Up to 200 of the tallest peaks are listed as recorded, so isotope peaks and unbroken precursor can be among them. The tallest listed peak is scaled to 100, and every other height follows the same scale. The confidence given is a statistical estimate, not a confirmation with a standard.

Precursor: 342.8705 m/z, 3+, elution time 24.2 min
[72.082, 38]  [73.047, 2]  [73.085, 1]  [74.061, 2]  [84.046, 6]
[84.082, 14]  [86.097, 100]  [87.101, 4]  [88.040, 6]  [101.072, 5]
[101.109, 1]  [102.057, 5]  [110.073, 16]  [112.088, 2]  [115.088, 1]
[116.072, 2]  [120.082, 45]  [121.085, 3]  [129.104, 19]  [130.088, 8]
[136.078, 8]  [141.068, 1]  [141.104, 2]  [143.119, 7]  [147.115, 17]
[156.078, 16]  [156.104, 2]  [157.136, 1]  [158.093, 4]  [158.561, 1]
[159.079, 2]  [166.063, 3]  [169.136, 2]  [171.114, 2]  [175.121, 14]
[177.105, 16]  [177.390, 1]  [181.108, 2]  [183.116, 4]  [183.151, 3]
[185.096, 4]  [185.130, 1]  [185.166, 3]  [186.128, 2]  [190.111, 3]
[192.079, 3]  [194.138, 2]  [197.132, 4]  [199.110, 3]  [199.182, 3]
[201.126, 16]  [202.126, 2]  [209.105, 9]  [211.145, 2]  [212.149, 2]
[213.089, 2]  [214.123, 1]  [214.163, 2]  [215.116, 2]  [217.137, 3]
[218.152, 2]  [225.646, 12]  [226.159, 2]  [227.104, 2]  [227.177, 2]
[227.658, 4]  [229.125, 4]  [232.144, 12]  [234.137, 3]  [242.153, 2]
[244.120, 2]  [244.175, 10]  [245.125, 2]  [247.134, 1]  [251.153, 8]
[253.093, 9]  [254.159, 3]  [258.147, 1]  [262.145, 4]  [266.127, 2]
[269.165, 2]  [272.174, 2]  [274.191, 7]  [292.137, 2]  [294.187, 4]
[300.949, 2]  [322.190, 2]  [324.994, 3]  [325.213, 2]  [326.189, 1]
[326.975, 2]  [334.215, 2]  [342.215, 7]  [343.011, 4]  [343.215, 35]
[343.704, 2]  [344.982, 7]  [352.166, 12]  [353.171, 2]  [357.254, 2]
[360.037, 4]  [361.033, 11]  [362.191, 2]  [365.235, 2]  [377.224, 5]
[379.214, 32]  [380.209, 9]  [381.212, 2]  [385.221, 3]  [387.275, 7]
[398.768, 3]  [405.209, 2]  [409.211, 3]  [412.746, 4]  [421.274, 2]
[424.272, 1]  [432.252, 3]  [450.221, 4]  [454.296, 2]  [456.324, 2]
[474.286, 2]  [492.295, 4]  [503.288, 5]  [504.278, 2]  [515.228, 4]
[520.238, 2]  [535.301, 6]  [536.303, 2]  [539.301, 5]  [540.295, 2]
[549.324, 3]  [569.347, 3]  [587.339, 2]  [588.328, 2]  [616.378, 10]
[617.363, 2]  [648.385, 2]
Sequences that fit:
1. IHQVGLFGR - 98%
PTMs: none
Elemental formula: C47H75N15O11
Calculated mass: 1025.5770 Da
Precursor error: +12.3 ppm
Explained intensity: 42%
Source protein: Nuclear pore complex protein Nup133 (NUP133, Q8WUM0)
Location: 615-623
Observed mass: 1025.590 Da
Stretches of unproven order: I1-H2
Identified fragments: 175.121 y1 | 232.144 y2 | 492.295 y4 | 549.324 y5 | 251.153 b2 | 379.214 b3 | 190.111 b3^2 | 535.301 b5 | 648.385 b6 | 158.093 y1-17 | 215.116 y2-17 | 474.286 y4-18 | 380.209 y7-17^2 | 362.191 b3-17 | 181.108 b3-18^2 | 143.119 int GL-28 | 171.114 int GL | 266.127 int HQ | 72.082 immonium V | 84.046 immonium Q-17 | 86.097 immonium L/I | 101.072 immonium Q | 110.073 immonium H | 112.088 immonium R-17 | 120.082 immonium F | 73.085 immonium V+i | 87.101 immonium L/I+i | 121.085 immonium F+i | 536.303 b5+i

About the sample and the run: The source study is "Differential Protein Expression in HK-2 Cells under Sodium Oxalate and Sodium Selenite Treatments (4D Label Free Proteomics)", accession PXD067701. The material is from Homo sapiens. The sample: strain: HK-2; material: cells; treatment: sodium oxalate. Protein cleavage by trypsin. Acquired on Q Exactive with HCD.